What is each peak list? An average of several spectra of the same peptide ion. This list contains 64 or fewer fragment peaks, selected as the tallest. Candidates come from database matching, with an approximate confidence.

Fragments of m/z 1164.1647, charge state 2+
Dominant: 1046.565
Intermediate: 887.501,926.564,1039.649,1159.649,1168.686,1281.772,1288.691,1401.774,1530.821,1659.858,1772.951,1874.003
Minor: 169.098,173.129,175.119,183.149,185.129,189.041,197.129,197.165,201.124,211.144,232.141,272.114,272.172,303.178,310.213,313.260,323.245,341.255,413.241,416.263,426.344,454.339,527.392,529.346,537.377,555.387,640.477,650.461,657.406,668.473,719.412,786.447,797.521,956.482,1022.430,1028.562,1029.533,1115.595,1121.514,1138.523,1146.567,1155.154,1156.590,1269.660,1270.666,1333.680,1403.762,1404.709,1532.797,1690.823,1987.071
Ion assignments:
mz,ion
175.119,y1
232.141,y2
303.178,y3
416.263,y4
529.346,y5
657.406,y6
786.447,y7
1046.565,y9
1159.649,y10
1288.691,y11
1401.774,y12
1530.821,y13
1659.858,y14
1772.951,y15
1874.003,y16
1987.071,y17
341.255,b3
454.339,b4
555.387,b5
668.473,b6
797.521,b7
926.564,b8
1039.649,b9
1168.686,b10
1281.772,b11
1028.562,y9-H2O
1029.533,y9-NH3
211.144,b2-NH3
323.245,b3-H2O
537.377,b5-H2O
650.461,b6-H2O
313.260,a3
426.344,a4
527.392,a5
640.477,a6
1155.154,parent-H2O^2
185.129,int. LA
Top candidate: KVLLTLEELELPYEQILAGR (secure, 99%)
Formula: C107H179N25O32
Cleavages seen: 16 of 19
Residues whose order the peaks leave open: K1-L3, P12-Y13

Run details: The sample under study is from Escherichia coli. Fragmentation type: HCD.